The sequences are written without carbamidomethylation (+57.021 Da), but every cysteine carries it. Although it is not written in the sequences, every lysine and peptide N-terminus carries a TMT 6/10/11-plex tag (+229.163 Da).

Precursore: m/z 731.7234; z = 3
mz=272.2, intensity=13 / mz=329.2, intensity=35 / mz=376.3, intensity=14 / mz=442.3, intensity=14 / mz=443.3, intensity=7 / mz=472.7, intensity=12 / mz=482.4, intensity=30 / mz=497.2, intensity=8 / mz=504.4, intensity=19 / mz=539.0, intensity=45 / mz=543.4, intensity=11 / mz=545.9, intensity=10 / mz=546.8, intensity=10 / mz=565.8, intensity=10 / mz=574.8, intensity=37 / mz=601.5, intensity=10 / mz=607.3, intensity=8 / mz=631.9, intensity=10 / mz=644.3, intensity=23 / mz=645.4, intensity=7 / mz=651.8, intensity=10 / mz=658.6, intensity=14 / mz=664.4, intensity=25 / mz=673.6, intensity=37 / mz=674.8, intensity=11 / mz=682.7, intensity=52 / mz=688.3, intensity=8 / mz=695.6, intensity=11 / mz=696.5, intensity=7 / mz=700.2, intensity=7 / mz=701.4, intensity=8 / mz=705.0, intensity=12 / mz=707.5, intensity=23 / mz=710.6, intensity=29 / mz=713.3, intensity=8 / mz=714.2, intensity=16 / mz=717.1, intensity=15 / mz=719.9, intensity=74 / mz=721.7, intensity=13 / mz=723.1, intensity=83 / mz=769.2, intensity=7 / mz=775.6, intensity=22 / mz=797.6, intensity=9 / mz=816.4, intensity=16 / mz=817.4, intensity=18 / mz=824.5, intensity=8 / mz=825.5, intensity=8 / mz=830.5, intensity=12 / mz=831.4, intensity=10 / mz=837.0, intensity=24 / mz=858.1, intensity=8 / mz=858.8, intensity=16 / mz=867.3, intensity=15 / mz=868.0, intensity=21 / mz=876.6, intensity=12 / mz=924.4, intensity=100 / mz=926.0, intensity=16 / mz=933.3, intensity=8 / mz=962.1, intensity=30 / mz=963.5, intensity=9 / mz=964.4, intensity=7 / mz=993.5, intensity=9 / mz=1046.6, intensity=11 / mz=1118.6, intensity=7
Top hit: INACQFLADTVSTTLGPR (confidence 0.90)
Monoisotopic mass: 2192.1462 Da; Explained intensity: 42%; Cleavages seen: 13 of 17; From protein: T-complex protein 1 subunit eta (PAPYR_10108, A0ABQ8U6R9); Protein's organism: Paratrimastix pyriformis; Specificity: one end was not made by the enzyme
Annotated peaks:
mz=272.2, intensity=13, assignment=y2 / mz=329.2, intensity=35, assignment=y3 / mz=376.3, intensity=14, assignment=unknown / mz=442.3, intensity=14, assignment=y4 / mz=443.3, intensity=7, assignment=unknown / mz=472.7, intensity=12, assignment=unknown / mz=482.4, intensity=30, assignment=b6++ / mz=497.2, intensity=8, assignment=unknown / mz=504.4, intensity=19, assignment=unknown / mz=539.0, intensity=45, assignment=b7++ / mz=543.4, intensity=11, assignment=y5 / mz=545.9, intensity=10, assignment=unknown / mz=546.8, intensity=10, assignment=unknown / mz=565.8, intensity=10, assignment=unknown / mz=574.8, intensity=37, assignment=unknown / mz=601.5, intensity=10, assignment=unknown / mz=607.3, intensity=8, assignment=unknown / mz=631.9, intensity=10, assignment=b9++ / mz=644.3, intensity=23, assignment=y6 / mz=645.4, intensity=7, assignment=y6 M+1 / mz=651.8, intensity=10, assignment=unknown / mz=658.6, intensity=14, assignment=unknown / mz=664.4, intensity=25, assignment=unknown / mz=673.6, intensity=37, assignment=b10-H2O++ / mz=674.8, intensity=11, assignment=unknown / mz=682.7, intensity=52, assignment=b10++ / mz=688.3, intensity=8, assignment=b4 / mz=695.6, intensity=11, assignment=unknown / mz=696.5, intensity=7, assignment=unknown / mz=700.2, intensity=7, assignment=unknown / mz=701.4, intensity=8, assignment=unknown / mz=705.0, intensity=12, assignment=unknown / mz=707.5, intensity=23, assignment=unknown / mz=710.6, intensity=29, assignment=unknown / mz=713.3, intensity=8, assignment=y7-H2O / mz=714.2, intensity=16, assignment=unknown / mz=717.1, intensity=15, assignment=unknown / mz=719.9, intensity=74, assignment=unknown / mz=721.7, intensity=13, assignment=unknown / mz=723.1, intensity=83, assignment=b11-H2O++ / mz=769.2, intensity=7, assignment=unknown / mz=775.6, intensity=22, assignment=b12++ / mz=797.6, intensity=9, assignment=unknown / mz=816.4, intensity=16, assignment=b5 / mz=817.4, intensity=18, assignment=unknown / mz=824.5, intensity=8, assignment=y15-H2O++ / mz=825.5, intensity=8, assignment=unknown / mz=830.5, intensity=12, assignment=y8 / mz=831.4, intensity=10, assignment=unknown / mz=837.0, intensity=24, assignment=unknown / mz=858.1, intensity=8, assignment=unknown / mz=858.8, intensity=16, assignment=unknown / mz=867.3, intensity=15, assignment=unknown / mz=868.0, intensity=21, assignment=unknown / mz=876.6, intensity=12, assignment=b14++ / mz=924.4, intensity=100, assignment=unknown / mz=926.0, intensity=16, assignment=y17++ / mz=933.3, intensity=8, assignment=b15++ / mz=962.1, intensity=30, assignment=unknown / mz=963.5, intensity=9, assignment=b6 / mz=964.4, intensity=7, assignment=b6 M+1 / mz=993.5, intensity=9, assignment=unknown / mz=1046.6, intensity=11, assignment=y10 / mz=1118.6, intensity=7, assignment=unknown

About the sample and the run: organism=Paratrimastix pyriformis. The sample: material: cells; tmt channels: differential centrifugation subcellular fractions (LOPIT). Proteins were digested with trypsin. MS/MS on Orbitrap Fusion, fragmentation by CID. Fragment m/z values are accurate only to about 0.5.